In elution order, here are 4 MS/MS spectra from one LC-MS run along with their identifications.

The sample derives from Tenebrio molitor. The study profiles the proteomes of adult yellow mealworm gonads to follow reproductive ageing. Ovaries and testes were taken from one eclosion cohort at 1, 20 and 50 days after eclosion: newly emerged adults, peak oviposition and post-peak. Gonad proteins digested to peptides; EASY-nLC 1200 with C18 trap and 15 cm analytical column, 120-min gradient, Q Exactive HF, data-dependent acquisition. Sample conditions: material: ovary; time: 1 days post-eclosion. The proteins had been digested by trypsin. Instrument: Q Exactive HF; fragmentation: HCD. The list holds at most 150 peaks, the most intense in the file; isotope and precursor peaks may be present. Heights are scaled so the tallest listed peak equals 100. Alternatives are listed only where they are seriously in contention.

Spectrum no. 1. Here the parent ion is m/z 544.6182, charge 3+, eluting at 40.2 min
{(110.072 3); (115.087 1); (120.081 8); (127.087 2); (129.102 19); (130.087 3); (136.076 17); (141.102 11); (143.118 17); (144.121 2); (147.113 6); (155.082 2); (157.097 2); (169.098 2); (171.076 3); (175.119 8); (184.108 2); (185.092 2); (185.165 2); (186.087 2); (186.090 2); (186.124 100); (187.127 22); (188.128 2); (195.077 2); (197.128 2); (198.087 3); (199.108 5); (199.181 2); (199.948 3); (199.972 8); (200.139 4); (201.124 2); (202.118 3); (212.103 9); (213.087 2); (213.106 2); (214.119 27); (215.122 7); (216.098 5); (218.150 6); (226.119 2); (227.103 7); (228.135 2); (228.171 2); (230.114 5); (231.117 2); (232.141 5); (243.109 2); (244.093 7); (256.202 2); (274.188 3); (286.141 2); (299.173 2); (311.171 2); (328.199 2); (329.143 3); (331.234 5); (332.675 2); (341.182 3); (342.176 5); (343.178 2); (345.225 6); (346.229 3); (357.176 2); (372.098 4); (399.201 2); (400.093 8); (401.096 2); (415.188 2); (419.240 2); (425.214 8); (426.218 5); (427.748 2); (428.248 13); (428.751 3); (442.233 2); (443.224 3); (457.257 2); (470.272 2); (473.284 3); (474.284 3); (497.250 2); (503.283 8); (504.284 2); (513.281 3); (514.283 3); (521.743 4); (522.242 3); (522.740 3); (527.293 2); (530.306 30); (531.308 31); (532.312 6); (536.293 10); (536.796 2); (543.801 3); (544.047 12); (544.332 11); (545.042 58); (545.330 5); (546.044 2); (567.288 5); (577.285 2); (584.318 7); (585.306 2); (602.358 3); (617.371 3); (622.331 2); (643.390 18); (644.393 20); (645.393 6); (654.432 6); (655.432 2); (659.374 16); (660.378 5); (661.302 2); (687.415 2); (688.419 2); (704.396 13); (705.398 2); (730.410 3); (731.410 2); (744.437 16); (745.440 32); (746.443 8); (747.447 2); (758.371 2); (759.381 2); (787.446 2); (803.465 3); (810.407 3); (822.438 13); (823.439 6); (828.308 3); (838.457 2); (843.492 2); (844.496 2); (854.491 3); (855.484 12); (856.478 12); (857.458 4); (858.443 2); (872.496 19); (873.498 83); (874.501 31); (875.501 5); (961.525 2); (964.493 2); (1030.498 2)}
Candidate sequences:
* VKNQNPEYGVGDIAK [0.90]
Mass error: +0.8 ppm
Protein's organism: Tenebrio molitor
Residues the ladder does not order: V1-K2, N3-Q4, P6-E7, G11-D12
Peak annotations:
ion	m/z
y1	147.113
y2	218.150
y3	331.234
y5	503.283
y6	602.358
y7	659.374
y8	822.438
b2	228.171
b4	470.272
b5	584.318
b7	810.407
b9	1030.498
y1-H2O	129.102
y1-NH3	130.087
y2-H2O	200.139
y2-NH3	201.124
y4-H2O	428.248
y14-NH3²⁺	758.371
b5-NH3	567.288
b6-NH3²⁺	332.675
imm Y	136.076
y5 M+1	504.284
y7 M+1	660.378
y8 M+1	823.439

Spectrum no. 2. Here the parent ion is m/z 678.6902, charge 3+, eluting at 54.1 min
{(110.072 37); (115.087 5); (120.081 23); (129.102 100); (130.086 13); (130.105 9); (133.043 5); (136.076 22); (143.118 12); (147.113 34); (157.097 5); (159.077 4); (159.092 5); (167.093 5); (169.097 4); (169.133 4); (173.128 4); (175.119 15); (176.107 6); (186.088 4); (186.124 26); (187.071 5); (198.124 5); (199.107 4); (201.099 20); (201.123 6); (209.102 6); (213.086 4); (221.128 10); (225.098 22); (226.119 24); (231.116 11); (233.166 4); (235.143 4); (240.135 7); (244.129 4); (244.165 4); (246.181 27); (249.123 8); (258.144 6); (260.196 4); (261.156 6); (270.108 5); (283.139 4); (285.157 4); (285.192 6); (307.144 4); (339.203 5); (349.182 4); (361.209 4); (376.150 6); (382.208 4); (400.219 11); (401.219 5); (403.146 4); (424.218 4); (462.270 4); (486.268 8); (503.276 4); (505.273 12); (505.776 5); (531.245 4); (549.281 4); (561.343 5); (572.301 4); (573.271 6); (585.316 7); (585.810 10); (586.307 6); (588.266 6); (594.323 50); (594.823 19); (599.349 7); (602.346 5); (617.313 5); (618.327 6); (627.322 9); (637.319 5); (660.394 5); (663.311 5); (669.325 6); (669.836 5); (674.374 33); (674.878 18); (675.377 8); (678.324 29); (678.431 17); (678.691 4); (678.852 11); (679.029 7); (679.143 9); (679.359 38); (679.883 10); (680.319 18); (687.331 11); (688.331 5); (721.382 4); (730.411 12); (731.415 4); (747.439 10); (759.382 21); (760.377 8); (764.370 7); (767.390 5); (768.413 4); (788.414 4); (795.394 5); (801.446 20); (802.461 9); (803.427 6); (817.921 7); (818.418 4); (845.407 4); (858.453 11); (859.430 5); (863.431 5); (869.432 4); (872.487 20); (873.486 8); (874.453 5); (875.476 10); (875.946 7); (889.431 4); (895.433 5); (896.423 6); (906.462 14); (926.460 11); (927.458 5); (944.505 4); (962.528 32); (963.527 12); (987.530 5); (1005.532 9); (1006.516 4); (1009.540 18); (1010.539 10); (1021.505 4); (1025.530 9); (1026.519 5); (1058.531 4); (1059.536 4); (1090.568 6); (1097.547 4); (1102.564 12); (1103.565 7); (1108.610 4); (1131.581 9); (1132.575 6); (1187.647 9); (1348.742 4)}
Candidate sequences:
* VGKDTADPAAVHAAGAGLADVK [0.99]
Mass error: -2.7 ppm
Protein's organism: Tenebrio molitor
Residues the ladder does not order: V1-G2, T5-A6, P8-A10, G15-A16, G17-A19
Peak annotations:
ion	m/z
y1	147.113
y2	246.181
y3	361.209
y6	602.346
y8	730.411
y9	801.446
y10	872.487
y11	1009.540
y11²⁺	505.273
y12	1108.610
y15²⁺	674.374
y18²⁺	817.921
b2	157.097
b3	285.192
b4	400.219
b6	572.301
b7	687.331
b10	926.460
b11	1025.530
b13²⁺	617.313
y1-NH3	130.086
y6-NH3	585.316
b4-H2O	382.208
b7-H2O	669.325
a2	129.102
parent³⁺	678.691
int GAG	186.088
int PAA	240.135
int PAAV	339.203
int DTAD	403.146
imm H	110.072
a2 M+1	130.105
b4 M+1	401.219
y11²⁺ M+1	505.776
y15²⁺ M+1	674.878
y15²⁺ M+2	675.377
parent³⁺ M+1	679.029
b7 M+1	688.331
y8 M+1	731.415
y18²⁺ M+1	818.418
y10 M+1	873.486
b10 M+1	927.458
y11 M+1	1010.539

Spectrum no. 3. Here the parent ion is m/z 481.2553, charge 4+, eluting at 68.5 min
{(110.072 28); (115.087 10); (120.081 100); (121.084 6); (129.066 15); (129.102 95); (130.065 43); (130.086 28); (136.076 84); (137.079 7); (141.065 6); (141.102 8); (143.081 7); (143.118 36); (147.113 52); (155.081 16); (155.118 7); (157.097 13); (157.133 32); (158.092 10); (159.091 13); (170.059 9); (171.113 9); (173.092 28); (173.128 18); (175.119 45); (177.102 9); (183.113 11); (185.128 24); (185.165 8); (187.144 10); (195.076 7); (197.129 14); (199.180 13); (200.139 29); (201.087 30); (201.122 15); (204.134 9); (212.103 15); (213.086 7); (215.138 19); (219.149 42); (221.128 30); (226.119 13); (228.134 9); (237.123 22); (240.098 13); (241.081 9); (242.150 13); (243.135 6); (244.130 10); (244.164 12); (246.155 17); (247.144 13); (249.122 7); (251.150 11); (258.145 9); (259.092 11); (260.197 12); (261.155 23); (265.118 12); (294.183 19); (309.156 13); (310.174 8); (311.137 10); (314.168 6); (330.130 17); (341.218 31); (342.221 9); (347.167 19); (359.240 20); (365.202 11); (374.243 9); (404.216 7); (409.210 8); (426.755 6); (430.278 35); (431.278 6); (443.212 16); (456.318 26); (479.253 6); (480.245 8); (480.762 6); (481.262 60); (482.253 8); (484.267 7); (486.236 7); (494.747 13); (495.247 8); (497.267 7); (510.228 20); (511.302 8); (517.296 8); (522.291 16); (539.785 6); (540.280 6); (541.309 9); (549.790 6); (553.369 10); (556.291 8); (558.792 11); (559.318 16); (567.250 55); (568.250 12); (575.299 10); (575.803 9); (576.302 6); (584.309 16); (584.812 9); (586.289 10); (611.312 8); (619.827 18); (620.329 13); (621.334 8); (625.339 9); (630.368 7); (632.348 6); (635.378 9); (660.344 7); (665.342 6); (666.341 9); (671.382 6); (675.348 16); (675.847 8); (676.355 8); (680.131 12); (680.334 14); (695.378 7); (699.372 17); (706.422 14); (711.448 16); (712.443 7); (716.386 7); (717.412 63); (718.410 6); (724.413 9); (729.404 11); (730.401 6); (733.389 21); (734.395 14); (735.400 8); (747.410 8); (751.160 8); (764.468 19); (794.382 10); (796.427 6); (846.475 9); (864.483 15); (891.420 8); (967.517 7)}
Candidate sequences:
* IAEELQAAEDKVNHLNK [0.99]
Mass error: +0.8 ppm
Protein's organism: Tenebrio molitor
Residues the ladder does not order: I1-A2, A8-E9
Peak annotations:
ion	m/z
y1	147.113
y2	261.155
y3	374.243
y4	511.302
y5	625.339
y6	724.413
y7²⁺	426.755
y8	967.517
y8²⁺	484.267
y10²⁺	584.309
y11²⁺	619.827
b2	185.128
b3	314.168
b4	443.212
b5	556.291
y1-H2O	129.102
y1-NH3	130.086
y2-NH3	244.130
y9-H2O²⁺	539.785
y9-NH3²⁺	540.280
y10-H2O²⁺	575.299
y11-NH3²⁺	611.312
y12-NH3²⁺	675.348
b6-H2O	666.341
a2	157.133
imm H	110.072
y10-H2O²⁺ M+1	575.803
y10-H2O²⁺ M+2	576.302
y10²⁺ M+1	584.812
y11²⁺ M+1	620.329
y12-NH3²⁺ M+1	675.847
y12-NH3²⁺ M+2	676.355

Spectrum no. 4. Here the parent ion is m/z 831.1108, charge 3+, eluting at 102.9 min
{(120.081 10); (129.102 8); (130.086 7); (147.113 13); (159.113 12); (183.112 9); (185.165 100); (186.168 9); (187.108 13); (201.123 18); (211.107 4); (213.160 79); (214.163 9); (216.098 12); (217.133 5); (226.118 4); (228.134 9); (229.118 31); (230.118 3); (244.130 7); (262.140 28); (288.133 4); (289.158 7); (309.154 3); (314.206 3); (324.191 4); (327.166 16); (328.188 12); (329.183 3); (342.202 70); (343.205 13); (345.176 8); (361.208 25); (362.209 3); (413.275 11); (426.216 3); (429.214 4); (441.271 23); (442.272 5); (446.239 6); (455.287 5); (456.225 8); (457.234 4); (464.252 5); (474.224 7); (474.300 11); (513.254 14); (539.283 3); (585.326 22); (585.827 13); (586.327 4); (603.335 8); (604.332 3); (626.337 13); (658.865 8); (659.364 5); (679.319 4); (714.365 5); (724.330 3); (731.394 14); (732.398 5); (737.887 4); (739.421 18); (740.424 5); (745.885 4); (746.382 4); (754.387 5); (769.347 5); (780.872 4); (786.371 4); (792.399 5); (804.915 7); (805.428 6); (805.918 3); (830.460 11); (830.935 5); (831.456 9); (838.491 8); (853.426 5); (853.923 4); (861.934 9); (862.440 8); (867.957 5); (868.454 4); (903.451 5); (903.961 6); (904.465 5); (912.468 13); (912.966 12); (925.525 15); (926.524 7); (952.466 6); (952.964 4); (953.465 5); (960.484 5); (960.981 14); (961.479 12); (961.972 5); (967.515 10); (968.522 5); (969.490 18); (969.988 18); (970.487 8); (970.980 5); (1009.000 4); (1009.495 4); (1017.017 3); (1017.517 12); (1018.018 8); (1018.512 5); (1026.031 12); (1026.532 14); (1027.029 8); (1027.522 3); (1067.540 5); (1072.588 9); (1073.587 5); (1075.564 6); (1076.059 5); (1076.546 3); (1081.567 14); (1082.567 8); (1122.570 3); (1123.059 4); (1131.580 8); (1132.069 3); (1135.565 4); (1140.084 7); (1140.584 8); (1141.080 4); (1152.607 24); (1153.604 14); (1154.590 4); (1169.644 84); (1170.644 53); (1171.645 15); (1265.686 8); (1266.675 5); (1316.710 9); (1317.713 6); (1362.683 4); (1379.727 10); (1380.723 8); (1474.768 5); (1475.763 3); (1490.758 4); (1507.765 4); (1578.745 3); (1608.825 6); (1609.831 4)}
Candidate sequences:
* IVEVLNTNTQNLANHVQEIVDK [0.99]
Mass error: +1.1 ppm
Residues the ladder does not order: I1-V2, T9-Q10, H15-V16, E18-I19
Peak annotations:
ion	m/z
y1	147.113
y2	262.140
y3	361.208
y5	603.335
y6	731.394
y8	967.515
y9	1081.567
y10	1152.607
y11	1265.686
y12	1379.727
y14	1608.825
y14²⁺	804.915
y15²⁺	861.934
y16²⁺	912.468
y17²⁺	969.490
y18²⁺	1026.031
y19²⁺	1075.564
y20²⁺	1140.084
b2	213.160
b3	342.202
b4	441.271
y1-H2O	129.102
y1-NH3	130.086
y2-H2O	244.130
y5-H2O	585.326
y6-NH3	714.365
y10-NH3	1135.565
y13-NH3	1490.758
y13-NH3²⁺	745.885
y15-NH3²⁺	853.426
y16-H2O²⁺	903.451
y16-NH3²⁺	903.961
y17-H2O²⁺	960.484
y17-NH3²⁺	960.981
y18-H2O²⁺	1017.017
y18-NH3²⁺	1017.517
y20-NH3²⁺	1131.580
b3-H2O	324.191
a2	185.165
a3	314.206
a4	413.275
int VE-CO	201.123
int VE-H2O	211.107
int NT	216.098
int LN	228.134
int VE	229.118
int VEV	328.188
int LNT	329.183
a2 M+1	186.168
b2 M+1	214.163
b3 M+1	343.205
y3 M+1	362.209
b4 M+1	442.272
y5-H2O M+1	586.327
y5 M+1	604.332
y6 M+1	732.398
y13-NH3²⁺ M+1	746.382
y15-NH3²⁺ M+1	853.923
y15²⁺ M+1	862.440
y16-NH3²⁺ M+1	904.465
y16²⁺ M+1	912.966
y17-NH3²⁺ M+1	961.479
y8 M+1	968.522
y17²⁺ M+1	969.988
y17²⁺ M+2	970.487
y17²⁺ M+3	970.980
y18-NH3²⁺ M+1	1018.018
y18-NH3²⁺ M+2	1018.512
y18²⁺ M+1	1026.532
y18²⁺ M+2	1027.029
y18²⁺ M+3	1027.522
y19²⁺ M+1	1076.059
y9 M+1	1082.567
y20²⁺ M+1	1140.584
y20²⁺ M+2	1141.080
y10 M+1	1153.604
y12 M+1	1380.723
y14 M+1	1609.831
Further peaks fit a co-eluting peptide: SVGTFPFSVILSHNR (2+), giving b2 187.108, b4 345.176, y4 513.254, y5 626.337, y6 739.421, y7 838.491, y8 925.525, y9 1072.588, y10 1169.644, y11 1316.710